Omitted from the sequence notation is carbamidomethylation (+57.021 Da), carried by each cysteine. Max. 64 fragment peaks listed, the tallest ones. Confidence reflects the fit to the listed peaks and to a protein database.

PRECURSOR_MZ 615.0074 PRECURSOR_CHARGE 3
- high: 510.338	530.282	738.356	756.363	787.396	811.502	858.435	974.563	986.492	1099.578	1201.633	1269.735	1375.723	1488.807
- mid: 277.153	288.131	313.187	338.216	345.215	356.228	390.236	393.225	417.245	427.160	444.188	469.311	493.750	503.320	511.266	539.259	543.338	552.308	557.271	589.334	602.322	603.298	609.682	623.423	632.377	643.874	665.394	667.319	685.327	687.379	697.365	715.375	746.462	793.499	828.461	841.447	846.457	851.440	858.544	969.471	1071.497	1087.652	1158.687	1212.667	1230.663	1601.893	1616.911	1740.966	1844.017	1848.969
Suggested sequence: QEWIQAIYSTIHLLK
Estimated probability: 99%
Modifications: none; Calculated mass: 1842.0040 Da; Matched intensity: 33%; Bond coverage: 8 of 14; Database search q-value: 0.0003; From protein: Switch-associated protein 70 (Swap70, Q6A028); Taxon: Mus musculus
Assigned peaks:
811.502: y7
974.563: y8
738.356: b6-H2O
510.338: y4
756.363: b6
427.160: b3-NH3
557.271: b4
539.259: b4-H2O
685.327: b5
667.319: b5-H2O
313.187: int. IQA
623.423: y5
1087.652: y9
793.499: y7-H2O
1158.687: y10
444.188: b3
643.874: y11++
851.440: b7-H2O

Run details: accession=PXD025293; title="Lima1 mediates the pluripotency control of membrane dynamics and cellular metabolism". Species of origin: Mus musculus. Sample conditions: treatment: proximity-dependent biotinylation of Lima1 interactors; extract: anti-biotin antibody enrichment of biotinylated peptides. Digestion of the proteins employed trypsin. The instrument was timsTOF Pro. The peak lists were processed by MaxQuant, which moves fragments of known charge to their 1+ m/z.